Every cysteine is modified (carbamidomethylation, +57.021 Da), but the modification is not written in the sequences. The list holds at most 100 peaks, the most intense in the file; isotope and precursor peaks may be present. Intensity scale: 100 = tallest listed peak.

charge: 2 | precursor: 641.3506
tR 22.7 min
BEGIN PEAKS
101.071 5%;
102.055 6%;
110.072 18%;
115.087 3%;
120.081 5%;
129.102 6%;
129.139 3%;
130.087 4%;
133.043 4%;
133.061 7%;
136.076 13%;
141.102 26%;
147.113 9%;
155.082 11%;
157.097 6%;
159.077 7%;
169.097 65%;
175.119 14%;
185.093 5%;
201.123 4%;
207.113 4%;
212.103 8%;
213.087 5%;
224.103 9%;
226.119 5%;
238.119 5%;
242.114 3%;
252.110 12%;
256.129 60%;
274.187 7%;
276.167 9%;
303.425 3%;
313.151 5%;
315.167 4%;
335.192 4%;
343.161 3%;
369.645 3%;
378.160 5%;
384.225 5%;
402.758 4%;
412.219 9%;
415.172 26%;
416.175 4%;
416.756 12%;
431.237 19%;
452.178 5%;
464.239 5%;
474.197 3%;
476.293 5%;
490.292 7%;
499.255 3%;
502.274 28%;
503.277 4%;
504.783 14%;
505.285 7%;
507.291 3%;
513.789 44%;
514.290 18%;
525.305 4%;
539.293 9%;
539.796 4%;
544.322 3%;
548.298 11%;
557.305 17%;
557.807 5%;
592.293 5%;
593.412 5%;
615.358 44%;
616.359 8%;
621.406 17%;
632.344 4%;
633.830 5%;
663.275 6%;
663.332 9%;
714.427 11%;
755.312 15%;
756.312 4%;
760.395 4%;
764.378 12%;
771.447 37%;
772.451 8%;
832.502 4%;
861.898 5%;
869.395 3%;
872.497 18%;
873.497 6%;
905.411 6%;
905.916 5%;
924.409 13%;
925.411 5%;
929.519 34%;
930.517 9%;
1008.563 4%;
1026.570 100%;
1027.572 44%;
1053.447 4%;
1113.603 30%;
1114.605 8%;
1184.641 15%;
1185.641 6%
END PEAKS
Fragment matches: int GV-CO 129.102, a2 141.102, int PG 155.082, int GV 157.097, int AS 159.077, b2 169.097, y1 175.119, int SP 185.093, int SPG-H2O 224.103, b3-H2O 238.119, int SPG 242.114, b3 256.129, int ASPG 313.151, int GTGV 315.167, int SPGT 343.161, int PGTGV 412.219, y5 431.237, y6 502.274, y6 M+1 503.277, y12-H2O++ 504.783, y12-H2O++ M+1 505.285, y12++ 513.789, y12++ M+1 514.290, int PGTGVI 525.305, y13-H2O++ 548.298, y13++ 557.305, y13++ M+1 557.807, y7 615.358, y7 M+1 616.359, parent-H2O++ 632.344, y8 714.427, y9 771.447, y9 M+1 772.451, y10 872.497, y10 M+1 873.497, y11 929.519, y11 M+1 930.517, y12-H2O 1008.563, y12 1026.570, y12 M+1 1027.572, y13 1113.603, y13 M+1 1114.605, y14 1184.641, y14 M+1 1185.641
Best candidate: PASPGTGVIAGGAAR - high
Elemental formula: C54H92N18O18 | Monoisotopic mass: 1280.6837 Da | Precursor mass error: +2.3 ppm | Matched intensity: 68% | Bonds covered: 11 of 14 | Protein match: Small ribosomal subunit protein uS5 (rpsE, P9WH33) | Species: Mycobacterium tuberculosis | Measured neutral mass: 1280.687 Da | Order not shown by the fragments: G11-A14

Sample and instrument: Species listed for the study: Homo sapiens and Mycobacterium tuberculosis H37Rv. Sample details: material: exhaled breath condensate; extract: total protein, trypsin digest. Digestion enzyme: trypsin. MS used: Q Exactive HF-X.